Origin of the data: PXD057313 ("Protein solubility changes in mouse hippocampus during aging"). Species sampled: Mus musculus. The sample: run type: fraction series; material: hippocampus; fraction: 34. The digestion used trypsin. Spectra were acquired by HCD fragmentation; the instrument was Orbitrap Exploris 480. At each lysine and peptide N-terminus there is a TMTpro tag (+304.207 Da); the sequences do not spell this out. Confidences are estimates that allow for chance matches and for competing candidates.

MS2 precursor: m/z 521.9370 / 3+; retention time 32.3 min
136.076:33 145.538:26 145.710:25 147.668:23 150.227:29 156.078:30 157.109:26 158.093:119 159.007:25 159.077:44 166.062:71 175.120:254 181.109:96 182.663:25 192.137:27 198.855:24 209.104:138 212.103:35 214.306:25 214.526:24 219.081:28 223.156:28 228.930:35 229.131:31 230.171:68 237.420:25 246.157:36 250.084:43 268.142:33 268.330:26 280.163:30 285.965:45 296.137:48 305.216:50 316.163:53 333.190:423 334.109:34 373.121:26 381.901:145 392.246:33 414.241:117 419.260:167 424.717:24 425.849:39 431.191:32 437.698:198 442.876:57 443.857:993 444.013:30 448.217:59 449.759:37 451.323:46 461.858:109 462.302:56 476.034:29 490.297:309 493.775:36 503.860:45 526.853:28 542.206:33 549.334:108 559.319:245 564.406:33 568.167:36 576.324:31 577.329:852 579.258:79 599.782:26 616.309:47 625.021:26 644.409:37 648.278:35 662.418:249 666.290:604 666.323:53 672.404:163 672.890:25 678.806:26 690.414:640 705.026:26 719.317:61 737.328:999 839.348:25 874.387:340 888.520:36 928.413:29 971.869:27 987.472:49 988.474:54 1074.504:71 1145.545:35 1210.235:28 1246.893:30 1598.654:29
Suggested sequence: NASIHASMDSAR
Reliability: very high
Not ruled out: nothing close
Formula: C57[13C]7H107N19[15N]2O22S | Error: +6.1 ppm | Bond coverage: 11 of 11 | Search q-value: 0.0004 | Organism: Mus musculus | Measured neutral mass: 1562.789 Da | Order taken from the database: none
Explained peaks:
175.12 → y1 +R
246.16 → y2 +A
333.19 → y3 +S
448.22 → y4 +D
579.26 → y5 +M
666.29 → y6 +S
737.33 → y7 +A
874.39 → y8 +H
437.70 → y8 2+
987.47 → y9 +I
1074.50 → y10 +S
1145.55 → y11 +A
419.26 → b1 +N
490.30 → b2 +A
577.33 → b3 +S
690.41 → b4 +I
414.24 → b5 2+ +H
449.76 → b6 2+ +A
616.31 → b9 2+ +SMD
157.11 → y1-H2O
158.09 → y1-NH3
229.13 → y2-NH3
316.16 → y3-NH3
431.19 → y4-NH3
648.28 → y6-H2O
719.32 → y7-H2O
559.32 → b3-H2O
672.40 → b4-H2O
462.30 → a2
549.33 → a3
662.42 → a4
159.08 → internal AS
181.11 → internal HA-CO
209.10 → internal HA
219.08 → internal SM
296.14 → internal HAS
334.11 → internal SMD
305.22 → cleaved tag
988.47 → y9 isotope